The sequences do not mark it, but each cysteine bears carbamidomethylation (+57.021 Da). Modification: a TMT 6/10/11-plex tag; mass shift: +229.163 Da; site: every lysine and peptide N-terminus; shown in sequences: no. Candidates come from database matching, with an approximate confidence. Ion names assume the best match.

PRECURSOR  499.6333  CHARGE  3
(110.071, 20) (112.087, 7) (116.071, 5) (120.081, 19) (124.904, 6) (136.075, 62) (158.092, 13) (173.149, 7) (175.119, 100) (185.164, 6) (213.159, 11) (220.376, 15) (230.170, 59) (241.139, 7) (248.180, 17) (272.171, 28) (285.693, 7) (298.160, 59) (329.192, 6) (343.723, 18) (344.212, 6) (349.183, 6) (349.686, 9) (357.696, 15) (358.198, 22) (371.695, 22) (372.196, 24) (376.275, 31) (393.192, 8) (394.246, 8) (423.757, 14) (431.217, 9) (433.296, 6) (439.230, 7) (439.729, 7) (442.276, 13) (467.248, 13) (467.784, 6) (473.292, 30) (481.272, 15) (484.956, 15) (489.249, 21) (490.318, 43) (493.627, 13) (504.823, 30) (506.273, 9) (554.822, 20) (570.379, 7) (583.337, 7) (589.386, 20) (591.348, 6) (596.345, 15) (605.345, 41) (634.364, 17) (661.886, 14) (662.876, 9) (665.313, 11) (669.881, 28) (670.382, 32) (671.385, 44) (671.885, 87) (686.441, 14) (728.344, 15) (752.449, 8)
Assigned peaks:
112.087,immonium R-NH3
136.075,immonium Y
158.092,y1-NH3
175.119,y1
230.170,intact tag
423.757,b4²⁺
473.292,b5²⁺
489.249,b3
493.627,parent-H2O³⁺
504.823,y6²⁺
554.822,b6²⁺
596.345,b7-H2O²⁺
605.345,b7²⁺
661.886,b8²⁺
Interpretation: SGDKVYTIR, 99%
Modified residues: only the fixed ones; Molecular formula: C61[13C]8H115N15[15N]2O19; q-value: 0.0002; Taxon: Oceanidesulfovibrio marinus; Neutral mass: 1495.878 Da; Order not fixed by the main ion series: S1-D3

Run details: The sample under study is from Oceanidesulfovibrio marinus. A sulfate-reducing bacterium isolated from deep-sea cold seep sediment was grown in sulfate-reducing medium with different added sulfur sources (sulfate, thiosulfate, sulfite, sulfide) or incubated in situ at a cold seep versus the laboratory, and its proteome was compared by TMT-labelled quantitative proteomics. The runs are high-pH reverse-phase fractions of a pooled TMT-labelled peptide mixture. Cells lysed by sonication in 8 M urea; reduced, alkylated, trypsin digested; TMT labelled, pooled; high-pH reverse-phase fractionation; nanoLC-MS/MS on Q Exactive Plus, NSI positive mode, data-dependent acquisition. Experimental condition: run type: fraction series; strain: CS1; material: cells. The protease here was trypsin. Tandem mass spectra were obtained on Q Exactive Plus by means of HCD fragmentation.